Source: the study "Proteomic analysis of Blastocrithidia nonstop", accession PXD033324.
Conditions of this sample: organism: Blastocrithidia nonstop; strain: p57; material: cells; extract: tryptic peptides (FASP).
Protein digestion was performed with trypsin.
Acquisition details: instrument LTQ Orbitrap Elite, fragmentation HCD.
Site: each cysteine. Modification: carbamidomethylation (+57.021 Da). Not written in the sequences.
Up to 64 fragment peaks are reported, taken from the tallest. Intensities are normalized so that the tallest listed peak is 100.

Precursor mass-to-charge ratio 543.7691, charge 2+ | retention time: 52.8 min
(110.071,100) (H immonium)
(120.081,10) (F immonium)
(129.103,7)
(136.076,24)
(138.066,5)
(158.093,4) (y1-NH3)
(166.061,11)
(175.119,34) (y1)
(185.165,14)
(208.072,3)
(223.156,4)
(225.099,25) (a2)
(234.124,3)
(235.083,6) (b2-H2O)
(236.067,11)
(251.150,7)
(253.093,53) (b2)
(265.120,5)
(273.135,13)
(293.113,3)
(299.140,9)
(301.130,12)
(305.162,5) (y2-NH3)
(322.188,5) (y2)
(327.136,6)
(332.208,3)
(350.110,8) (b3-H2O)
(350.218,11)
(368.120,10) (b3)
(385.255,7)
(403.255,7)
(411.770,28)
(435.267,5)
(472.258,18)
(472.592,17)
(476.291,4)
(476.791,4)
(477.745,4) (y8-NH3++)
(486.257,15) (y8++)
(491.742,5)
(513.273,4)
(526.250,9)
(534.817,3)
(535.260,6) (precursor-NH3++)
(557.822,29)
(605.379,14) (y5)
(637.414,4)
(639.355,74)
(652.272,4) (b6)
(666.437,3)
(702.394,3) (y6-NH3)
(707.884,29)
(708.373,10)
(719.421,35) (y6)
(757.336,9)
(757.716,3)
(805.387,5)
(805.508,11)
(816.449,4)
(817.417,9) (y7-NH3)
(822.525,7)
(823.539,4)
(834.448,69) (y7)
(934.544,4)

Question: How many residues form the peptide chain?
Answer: It contains 9 residues.

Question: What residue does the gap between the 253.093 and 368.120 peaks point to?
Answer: The distance between the peaks is 115.027, which fits the residue mass of aspartate (D), 115.027.

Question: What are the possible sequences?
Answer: {"DHDNGLLFR": "near certain, 99%"}

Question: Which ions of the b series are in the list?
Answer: b2, b3 and b6.

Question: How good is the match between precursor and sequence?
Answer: We calculate m/z 543.7700, so the error is -1.6 ppm.

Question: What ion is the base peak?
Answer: The ion H immonium accounts for m/z 110.071: the immonium ion of histidine.

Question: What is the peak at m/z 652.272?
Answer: m/z: 652.272 | Ion: b6 | Description: the first 6 residues (DHDNGL), charge 1+